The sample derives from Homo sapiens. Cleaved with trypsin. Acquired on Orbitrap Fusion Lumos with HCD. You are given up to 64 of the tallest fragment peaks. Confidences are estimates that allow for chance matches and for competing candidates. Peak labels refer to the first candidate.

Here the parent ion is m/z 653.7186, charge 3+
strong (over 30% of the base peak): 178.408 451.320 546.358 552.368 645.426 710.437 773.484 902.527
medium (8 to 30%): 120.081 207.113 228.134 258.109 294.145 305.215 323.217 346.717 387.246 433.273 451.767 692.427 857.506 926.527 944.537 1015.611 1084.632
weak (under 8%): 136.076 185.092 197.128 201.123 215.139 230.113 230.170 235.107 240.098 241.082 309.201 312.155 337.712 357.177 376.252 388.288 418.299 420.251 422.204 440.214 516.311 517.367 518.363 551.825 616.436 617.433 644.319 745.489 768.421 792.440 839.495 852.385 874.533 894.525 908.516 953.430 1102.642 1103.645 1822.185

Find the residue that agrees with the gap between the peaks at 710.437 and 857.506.
Spacing 147.069 -> phenylalanine (F), residue mass 147.068.

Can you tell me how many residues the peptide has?
A total of 13 residues.

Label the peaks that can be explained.
120.08 → immonium F
201.12 → IS internal
207.11 → SF-CO internal
228.13 → VQ internal
230.11 → QE-CO internal
235.11 → SF internal
240.10 → QE-H2O internal
258.11 → QE internal
305.22 → intact tag
346.72 → y(4)-H2O^2
357.18 → VQE internal
376.25 → b(1)
420.25 → y(5)-H2O^2
433.27 → b(2)
451.32 → y(1)
518.36 → a(3)
546.36 → b(3)
552.37 → y(2)
617.43 → a(4)
645.43 → b(4)
692.43 → y(4)-H2O
710.44 → y(4)
745.49 → a(5)
773.48 → b(5)
839.50 → y(5)-H2O
857.51 → y(5)
874.53 → a(6)
902.53 → b(6)
926.53 → y(6)-H2O
944.54 → y(6)
1015.61 → b(7)
1084.63 → b(8)-H2O
1102.64 → b(8)
1103.65 → b(8) isotope

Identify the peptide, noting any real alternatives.
[TMTpro]-AGLVQEISFGTTK[TMTpro] [almost certain]

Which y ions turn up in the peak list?
y1, y2, y4, y5 and y6.

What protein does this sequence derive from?
T-complex protein 1 subunit epsilon (CCT5, P48643), residues 356 to 368.